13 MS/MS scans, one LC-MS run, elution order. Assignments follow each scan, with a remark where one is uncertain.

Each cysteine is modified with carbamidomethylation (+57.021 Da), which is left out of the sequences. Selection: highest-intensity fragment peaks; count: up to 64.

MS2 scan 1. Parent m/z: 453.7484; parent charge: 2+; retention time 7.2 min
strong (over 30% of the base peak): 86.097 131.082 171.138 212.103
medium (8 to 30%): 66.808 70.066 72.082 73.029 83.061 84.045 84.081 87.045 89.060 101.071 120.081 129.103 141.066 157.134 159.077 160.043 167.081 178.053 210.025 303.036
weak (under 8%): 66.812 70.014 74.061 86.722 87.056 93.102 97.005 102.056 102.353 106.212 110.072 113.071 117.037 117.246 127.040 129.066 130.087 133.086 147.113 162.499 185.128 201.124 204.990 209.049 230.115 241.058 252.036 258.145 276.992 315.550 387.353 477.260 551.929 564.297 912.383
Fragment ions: {"147.113": "y1+ +K", "477.260": "y4+ +TTQ", "564.297": "y5+ +S", "159.077": "b2+ +AS", "230.115": "b3+ +A", "129.103": "y1-H2O+", "130.087": "y1-NH3+", "258.145": "y2-NH3+", "141.066": "b2-H2O+", "212.103": "b3-H2O+", "131.082": "a2+", "74.061": "imm. T", "84.045": "imm. Q-NH3", "84.081": "imm. K-NH3", "86.097": "imm. L/I", "101.071": "imm. Q"}
Putative IDs:
1) ASALSTTQK [0.80]

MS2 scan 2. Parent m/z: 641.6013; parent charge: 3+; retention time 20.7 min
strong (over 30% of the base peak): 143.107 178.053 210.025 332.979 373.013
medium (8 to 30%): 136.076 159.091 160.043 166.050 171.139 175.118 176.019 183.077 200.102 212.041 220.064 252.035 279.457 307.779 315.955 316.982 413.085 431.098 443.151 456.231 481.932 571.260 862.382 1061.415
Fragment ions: {"175.118": "y1+ +R", "456.231": "y4+ +SGH", "571.260": "y5+ +D", "862.382": "y7+ +YQ", "200.102": "b2+ +AQ", "1061.415": "b11+", "183.077": "b2-NH3+", "136.076": "imm. Y", "159.091": "imm. W"}
Putative IDs:
1) AQGGWTDSGSNYQDSGHR [0.90]
Mass error: -6.2 ppm; Residues whose order the peaks leave open: A1-Q2, G3-N11, Y12-Q13, S15-H17

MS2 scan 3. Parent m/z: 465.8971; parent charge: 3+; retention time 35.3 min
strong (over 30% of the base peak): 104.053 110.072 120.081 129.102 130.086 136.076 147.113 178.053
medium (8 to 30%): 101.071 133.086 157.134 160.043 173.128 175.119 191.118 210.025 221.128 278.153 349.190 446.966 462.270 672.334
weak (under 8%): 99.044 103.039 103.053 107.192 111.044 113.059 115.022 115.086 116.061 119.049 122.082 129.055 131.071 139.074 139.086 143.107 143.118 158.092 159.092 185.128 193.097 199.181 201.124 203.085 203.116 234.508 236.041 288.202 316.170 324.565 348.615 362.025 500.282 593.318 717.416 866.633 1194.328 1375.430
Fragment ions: no ion series assigned
Putative IDs: none found

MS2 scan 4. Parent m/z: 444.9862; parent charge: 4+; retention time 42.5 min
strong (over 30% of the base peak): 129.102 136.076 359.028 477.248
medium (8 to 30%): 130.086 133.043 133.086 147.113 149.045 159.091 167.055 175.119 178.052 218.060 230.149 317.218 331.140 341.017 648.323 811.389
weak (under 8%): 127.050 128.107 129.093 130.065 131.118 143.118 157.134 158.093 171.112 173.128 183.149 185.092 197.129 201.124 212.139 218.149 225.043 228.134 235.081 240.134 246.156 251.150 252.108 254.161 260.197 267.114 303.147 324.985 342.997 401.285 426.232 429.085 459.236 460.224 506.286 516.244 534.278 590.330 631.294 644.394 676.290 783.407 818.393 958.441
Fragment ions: {"147.113": "y1+ +K", "260.197": "y2+ +L", "317.218": "y3+ +G", "477.248": "y4+ +C", "590.330": "y5+ +L", "230.149": "b2+ +TK", "129.102": "y1-H2O+", "130.086": "y1-NH3+", "459.236": "y4-H2O+", "460.224": "y4-NH3+", "212.139": "b2-H2O+", "534.278": "int. PLWH", "648.323": "int. PLWHN", "811.389": "int. PLWHNY", "133.043": "imm. C(cam)", "136.076": "imm. Y", "159.091": "imm. W"}
Putative IDs:
1) TKPLWHNYFLCGLK [0.90]
Mass error: -1.4 ppm; Residues whose order the peaks leave open: T1-K2, P3-F9

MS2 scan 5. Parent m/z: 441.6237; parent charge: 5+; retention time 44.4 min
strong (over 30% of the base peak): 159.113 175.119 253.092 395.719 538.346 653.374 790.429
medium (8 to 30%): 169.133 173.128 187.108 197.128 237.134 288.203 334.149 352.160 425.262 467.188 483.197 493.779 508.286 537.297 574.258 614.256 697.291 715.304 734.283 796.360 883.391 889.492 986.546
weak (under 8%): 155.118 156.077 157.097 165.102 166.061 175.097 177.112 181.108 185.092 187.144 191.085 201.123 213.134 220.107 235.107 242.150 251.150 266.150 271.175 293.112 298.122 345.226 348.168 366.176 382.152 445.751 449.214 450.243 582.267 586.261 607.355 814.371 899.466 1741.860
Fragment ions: {"175.119": "y1+ +R", "288.203": "y2+ +I", "425.262": "y3+ +H", "213.134": "y3++", "538.346": "y4+ +I", "653.374": "y5+ +D", "790.429": "y6+ +H", "395.719": "y6++", "889.492": "y7+ +V", "986.546": "y8+ +P", "493.779": "y8++", "537.297": "y9++ +S", "187.108": "b2+ +SV", "271.175": "y2-NH3+", "883.391": "b8-H2O+", "159.113": "a2+", "157.097": "int. SP-CO", "169.133": "int. PV-CO", "173.128": "int. TV-CO", "185.092": "int. SP", "197.128": "int. PV", "201.123": "int. TV", "237.134": "int. VH", "251.150": "int. IH", "253.092": "int. HD", "352.160": "int. DVH", "366.176": "int. HDI", "449.214": "int. PVHD", "467.188": "int. DVHD"}
Putative IDs:
1) SVDVHDFTVMSPVHDIHIR [0.99]
Mass error: -1.0 ppm; Residues whose order the peaks leave open: S1-V2, D3-M10

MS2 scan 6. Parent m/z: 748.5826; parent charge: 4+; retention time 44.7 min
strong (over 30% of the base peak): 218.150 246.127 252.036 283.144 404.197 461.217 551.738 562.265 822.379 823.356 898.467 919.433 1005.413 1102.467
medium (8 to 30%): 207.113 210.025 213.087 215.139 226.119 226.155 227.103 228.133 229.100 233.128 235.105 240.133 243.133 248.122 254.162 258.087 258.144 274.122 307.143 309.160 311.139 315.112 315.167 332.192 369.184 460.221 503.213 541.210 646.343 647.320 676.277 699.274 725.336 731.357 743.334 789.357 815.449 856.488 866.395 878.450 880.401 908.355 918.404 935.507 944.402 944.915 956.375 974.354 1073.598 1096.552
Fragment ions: no ion series assigned
Putative IDs: no confident match

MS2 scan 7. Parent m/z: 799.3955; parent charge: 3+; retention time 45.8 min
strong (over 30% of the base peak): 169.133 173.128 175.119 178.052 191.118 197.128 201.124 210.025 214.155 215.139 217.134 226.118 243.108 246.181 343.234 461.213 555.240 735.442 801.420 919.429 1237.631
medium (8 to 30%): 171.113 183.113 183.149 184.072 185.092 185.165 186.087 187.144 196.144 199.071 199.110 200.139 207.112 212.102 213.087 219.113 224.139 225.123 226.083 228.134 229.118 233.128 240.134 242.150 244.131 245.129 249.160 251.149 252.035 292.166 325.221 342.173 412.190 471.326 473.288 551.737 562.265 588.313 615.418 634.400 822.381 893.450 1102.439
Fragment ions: {"175.119": "y1+ +R", "473.288": "y4+ +QVA", "588.313": "y5+ +D", "801.420": "y7+ +NV", "893.450": "y16++", "412.190": "b7-H2O++", "562.265": "b10-H2O++"}
Putative IDs:
1) YDFGKETNVSLNNLNVDQVAR [0.55]

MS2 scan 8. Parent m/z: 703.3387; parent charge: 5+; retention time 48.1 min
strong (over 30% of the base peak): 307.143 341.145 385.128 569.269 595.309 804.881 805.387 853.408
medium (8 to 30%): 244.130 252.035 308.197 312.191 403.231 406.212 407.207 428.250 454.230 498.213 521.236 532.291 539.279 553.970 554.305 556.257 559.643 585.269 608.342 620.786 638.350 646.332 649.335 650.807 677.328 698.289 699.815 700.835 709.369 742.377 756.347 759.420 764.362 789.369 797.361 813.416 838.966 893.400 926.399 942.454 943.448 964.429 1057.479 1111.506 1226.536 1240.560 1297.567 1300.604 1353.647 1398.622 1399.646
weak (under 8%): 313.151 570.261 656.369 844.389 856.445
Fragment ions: no ion series assigned
Putative IDs: no confident match

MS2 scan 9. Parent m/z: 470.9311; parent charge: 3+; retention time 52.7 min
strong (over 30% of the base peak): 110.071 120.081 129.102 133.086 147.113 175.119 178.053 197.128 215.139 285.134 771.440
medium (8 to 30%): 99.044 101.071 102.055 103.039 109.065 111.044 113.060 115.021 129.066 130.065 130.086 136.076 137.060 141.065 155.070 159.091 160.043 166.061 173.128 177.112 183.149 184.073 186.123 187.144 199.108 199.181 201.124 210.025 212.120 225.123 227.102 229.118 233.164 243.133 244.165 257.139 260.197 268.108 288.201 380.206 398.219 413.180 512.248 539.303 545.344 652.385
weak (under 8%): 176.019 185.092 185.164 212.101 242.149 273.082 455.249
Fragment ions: {"147.113": "y1+ +K", "260.197": "y2+ +I", "545.344": "y4+ +WV", "771.440": "y6+ +PE", "243.133": "b2+ +EL", "129.102": "y1-H2O+", "130.086": "y1-NH3+", "225.123": "b2-H2O+", "102.055": "a1+", "215.139": "a2+", "398.219": "int. LFH", "413.180": "int. PEW", "512.248": "int. PEWV", "110.071": "imm. H", "120.081": "imm. F", "159.091": "imm. W"}
Putative IDs:
1) ELLFHPEWVIK [0.85]
Mass error: +0.5 ppm; Residues whose order the peaks leave open: E1-L2, L3-H5, P6-E7, W8-V9

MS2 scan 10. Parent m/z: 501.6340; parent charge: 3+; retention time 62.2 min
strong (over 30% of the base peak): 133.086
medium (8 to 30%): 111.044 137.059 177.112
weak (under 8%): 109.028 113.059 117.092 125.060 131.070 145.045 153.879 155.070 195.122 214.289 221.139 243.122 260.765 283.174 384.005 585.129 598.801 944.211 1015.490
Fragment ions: no ion series assigned
Putative IDs: no reliable match

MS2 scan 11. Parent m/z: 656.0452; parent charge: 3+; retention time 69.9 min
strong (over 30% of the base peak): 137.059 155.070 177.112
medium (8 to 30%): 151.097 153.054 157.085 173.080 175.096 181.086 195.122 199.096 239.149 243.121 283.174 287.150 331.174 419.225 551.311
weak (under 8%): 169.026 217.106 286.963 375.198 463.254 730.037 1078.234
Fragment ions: no ion series assigned
Putative IDs: unknown

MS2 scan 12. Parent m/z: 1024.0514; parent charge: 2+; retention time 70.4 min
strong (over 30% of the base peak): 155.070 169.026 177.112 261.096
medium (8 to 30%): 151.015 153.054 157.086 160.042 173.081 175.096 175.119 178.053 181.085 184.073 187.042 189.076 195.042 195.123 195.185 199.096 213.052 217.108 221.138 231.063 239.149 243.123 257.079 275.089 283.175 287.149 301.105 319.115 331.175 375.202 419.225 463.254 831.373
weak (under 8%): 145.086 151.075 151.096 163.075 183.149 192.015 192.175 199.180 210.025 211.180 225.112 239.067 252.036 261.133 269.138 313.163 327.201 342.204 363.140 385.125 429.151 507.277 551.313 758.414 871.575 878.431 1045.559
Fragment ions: no ion series assigned
Putative IDs: unidentified

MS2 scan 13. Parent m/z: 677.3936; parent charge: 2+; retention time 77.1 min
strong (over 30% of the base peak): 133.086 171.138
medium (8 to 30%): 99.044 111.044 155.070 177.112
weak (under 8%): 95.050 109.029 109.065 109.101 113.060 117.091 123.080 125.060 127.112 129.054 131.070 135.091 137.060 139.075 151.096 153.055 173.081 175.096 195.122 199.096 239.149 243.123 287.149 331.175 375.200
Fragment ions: no ion series assigned
Putative IDs: not identified

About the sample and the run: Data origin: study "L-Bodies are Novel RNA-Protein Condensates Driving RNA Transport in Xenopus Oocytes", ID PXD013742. The sample material stems from Xenopus laevis. The study isolates L-bodies, RNA-protein condensates involved in RNA localization in Xenopus oocytes, and characterizes their proteome. Cross-linked stage II oocyte lysate was separated by size-exclusion chromatography, and void-volume fraction pools were immunoprecipitated with antibodies against an hnRNP protein or Staufen, or with control IgG, for LC-MS/MS. The sample: material: oocyte lysate, cross-linked, size-exclusion void-volume fractions; time: stage II oocyte. The digest was prepared with trypsin. Tandem mass spectra were obtained on Q Exactive.